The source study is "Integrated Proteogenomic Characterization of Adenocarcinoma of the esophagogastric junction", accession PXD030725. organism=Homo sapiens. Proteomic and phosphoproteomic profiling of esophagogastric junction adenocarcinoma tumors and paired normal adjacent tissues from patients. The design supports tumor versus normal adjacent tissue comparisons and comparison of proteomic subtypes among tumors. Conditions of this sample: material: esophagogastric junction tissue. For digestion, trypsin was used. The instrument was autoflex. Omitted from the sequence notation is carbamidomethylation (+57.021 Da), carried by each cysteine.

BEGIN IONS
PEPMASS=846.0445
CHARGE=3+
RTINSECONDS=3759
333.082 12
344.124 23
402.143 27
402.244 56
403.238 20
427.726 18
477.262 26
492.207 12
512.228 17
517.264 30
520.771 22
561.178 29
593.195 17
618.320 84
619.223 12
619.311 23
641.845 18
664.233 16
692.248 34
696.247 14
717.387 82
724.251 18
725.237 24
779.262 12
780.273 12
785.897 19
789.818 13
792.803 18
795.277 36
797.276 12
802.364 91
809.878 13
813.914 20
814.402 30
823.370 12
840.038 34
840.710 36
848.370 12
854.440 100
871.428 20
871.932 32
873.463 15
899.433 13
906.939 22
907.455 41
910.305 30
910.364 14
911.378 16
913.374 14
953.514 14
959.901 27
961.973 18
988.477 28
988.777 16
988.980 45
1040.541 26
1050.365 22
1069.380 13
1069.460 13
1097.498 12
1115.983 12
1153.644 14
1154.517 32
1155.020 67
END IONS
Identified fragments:
y3 +LNR 402.244
y4 +D 517.264
y5 +T 618.320
y6 +V 717.387
y7 +H 854.440
y7++ 427.726
y8 +V 953.514
y8++ 477.262
y9 +S 1040.541
y9++ 520.771
y10 +L 1153.644
y11++ +E 641.845
y14++ +GTW 813.914
y15++ +D 871.428
y16++ +A 906.939
y17++ +Y 988.477
y20++ +DGC 1154.517
y21+++ +P 802.364
b3 +MPD 344.124
b5 +GC 561.178
b6 +Y 724.251
b7 +A 795.277
b8 +D 910.305
b16++ 910.364
b17++ +V 959.901
b10-H2O 1050.365
a6 696.247
prec-H2O+++ 840.038
y15++ 13C 871.932
y17++ 13C 988.980
y20++ 13C 1155.020
Potential peptides:
  MPDGCYADGTWELSVHVTDLNR	0.98
Monoisotopic mass: 2535.1159 Da
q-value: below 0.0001
Protein's organism: Homo sapiens
Order not shown by the fragments: G4-C5, G9-W11, L20-R22